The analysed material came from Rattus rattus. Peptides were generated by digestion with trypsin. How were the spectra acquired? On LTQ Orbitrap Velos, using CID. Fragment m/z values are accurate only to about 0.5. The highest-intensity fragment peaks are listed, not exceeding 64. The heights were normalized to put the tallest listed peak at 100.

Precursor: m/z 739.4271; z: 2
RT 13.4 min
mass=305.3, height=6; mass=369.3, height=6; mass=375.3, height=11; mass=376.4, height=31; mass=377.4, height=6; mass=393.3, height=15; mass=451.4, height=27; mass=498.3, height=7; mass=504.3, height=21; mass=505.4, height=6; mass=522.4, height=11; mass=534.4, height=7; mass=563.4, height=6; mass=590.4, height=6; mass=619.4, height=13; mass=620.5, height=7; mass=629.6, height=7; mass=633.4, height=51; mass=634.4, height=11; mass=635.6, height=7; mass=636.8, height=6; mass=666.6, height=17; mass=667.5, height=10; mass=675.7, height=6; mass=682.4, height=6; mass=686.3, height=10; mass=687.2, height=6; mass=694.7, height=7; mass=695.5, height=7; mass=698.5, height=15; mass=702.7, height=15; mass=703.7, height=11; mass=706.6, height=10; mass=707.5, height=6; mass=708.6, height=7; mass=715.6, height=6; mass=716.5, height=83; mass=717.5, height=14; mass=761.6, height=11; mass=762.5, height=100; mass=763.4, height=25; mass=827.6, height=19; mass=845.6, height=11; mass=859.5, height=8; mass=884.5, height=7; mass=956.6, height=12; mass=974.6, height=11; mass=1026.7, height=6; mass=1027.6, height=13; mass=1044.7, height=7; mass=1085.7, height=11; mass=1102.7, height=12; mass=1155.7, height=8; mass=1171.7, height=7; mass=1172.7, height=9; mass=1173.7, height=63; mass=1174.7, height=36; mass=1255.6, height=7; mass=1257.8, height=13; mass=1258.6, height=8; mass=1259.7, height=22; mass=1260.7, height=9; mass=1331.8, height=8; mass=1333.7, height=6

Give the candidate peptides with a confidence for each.
[iTRAQ8plex]-AQEEPPAK[iTRAQ8plex] (99%)

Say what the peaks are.
376.4: b1, 377.4: b1 isotope, 451.4: y1, 504.3: b2, 522.4: y2, 619.4: y3, 633.4: b3, 634.4: b3 isotope, 698.5: y4-18, 716.5: y4, 717.5: y4 isotope, 762.5: b4, 763.4: b4 isotope, 827.6: y5-18, 845.6: y5, 859.5: b5, 956.6: b6 or y6-18, 974.6: y6, 1027.6: b7, 1085.7: y7-17, 1102.7: y7

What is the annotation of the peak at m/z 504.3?
Ion: b2. m/z: 504.3. Corresponds to the first 2 residues (AQ), charge 1+.

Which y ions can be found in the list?
y1, y2, y3, y4, y5, y6 and y7.

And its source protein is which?
Apoptotic chromatin condensation inducer in the nucleus (Acin1, E9PST5, Rattus norvegicus), residues 1202 to 1209.